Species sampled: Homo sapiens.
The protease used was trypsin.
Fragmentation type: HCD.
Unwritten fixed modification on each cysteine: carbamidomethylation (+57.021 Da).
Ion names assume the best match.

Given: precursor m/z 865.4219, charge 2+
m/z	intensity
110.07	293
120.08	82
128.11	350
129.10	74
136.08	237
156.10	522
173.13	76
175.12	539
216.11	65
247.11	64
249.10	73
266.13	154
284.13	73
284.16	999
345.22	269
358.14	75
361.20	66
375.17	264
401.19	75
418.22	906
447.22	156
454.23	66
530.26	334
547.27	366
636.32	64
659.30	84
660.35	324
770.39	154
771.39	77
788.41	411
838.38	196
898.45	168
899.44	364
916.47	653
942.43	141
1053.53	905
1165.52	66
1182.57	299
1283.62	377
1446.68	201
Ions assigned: 110.07 = immonium H; 128.11 = a1; 136.08 = immonium Y; 156.10 = b1; 175.12 = y1; 266.13 = int(HQ); 284.16 = b2; 361.20 = y2; 401.19 = y3-NH3; 418.22 = y3; 447.22 = b3; 530.26 = b4-H2O; 547.27 = y4; 659.30 = b5-H2O; 660.35 = y5; 770.39 = y6-H2O; 771.39 = y6-NH3; 788.41 = y6; 898.45 = y7-H2O; 899.44 = y7-NH3; 916.47 = y7; 942.43 = b7; 1053.53 = y8; 1182.57 = y9; 1283.62 = y10; 1446.68 = y11
Putative peptide: (+42.01)-LQYTEHQQLEGWR, very high, 99%
Precursor error: +4.2 ppm
Bonds covered: 12 of 12
Neutral mass: 1728.829 Da
Order not fixed by the main ion series: none